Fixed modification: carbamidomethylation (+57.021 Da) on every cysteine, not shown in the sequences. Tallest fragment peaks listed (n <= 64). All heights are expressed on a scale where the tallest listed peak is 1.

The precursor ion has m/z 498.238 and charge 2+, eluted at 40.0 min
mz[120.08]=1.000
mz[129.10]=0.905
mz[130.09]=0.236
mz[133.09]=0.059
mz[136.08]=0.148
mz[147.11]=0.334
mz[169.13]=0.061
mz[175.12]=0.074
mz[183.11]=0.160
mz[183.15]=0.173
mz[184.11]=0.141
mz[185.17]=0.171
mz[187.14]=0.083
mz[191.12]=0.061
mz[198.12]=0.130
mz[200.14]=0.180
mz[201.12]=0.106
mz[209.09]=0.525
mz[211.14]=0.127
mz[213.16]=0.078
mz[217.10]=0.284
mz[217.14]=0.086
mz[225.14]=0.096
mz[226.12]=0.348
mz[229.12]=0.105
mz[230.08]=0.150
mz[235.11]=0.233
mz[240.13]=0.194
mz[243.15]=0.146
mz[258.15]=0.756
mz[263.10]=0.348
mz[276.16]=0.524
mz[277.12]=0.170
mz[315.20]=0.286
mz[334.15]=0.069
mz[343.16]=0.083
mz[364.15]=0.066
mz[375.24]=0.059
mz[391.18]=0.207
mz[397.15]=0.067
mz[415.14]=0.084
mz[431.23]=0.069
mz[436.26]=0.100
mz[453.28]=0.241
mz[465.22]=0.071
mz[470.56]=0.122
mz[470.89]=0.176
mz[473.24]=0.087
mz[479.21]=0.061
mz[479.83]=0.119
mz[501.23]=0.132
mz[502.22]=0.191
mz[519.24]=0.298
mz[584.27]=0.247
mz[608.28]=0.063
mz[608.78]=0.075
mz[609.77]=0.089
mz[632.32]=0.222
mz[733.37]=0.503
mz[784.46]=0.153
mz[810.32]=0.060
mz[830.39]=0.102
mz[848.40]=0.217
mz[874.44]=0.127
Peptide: FDTIQDEK 0.99
Theoretical neutral mass: 994.4607 Da
From protein: Organic anion transporter 7 (SLC22A9, Q8IVM8)
Protein's organism: Homo sapiens
Observed mass: 994.461 Da
Residues the ladder does not order: none
Ions assigned:
Imm-F 120.08
y1-H2O 129.10
y2-H2O 258.15
y2 276.16
y6 733.37
b2 263.10
y1 147.11
y4 519.24
y1-NH3 130.09
a2 235.11
y5 632.32
y7 848.40
y3 391.18
y4-NH3 502.22
y4-H2O 501.23
y7-H2O 830.39
b3 364.15

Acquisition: Organism of origin: Homo sapiens. The peptide ions were fragmented by HCD.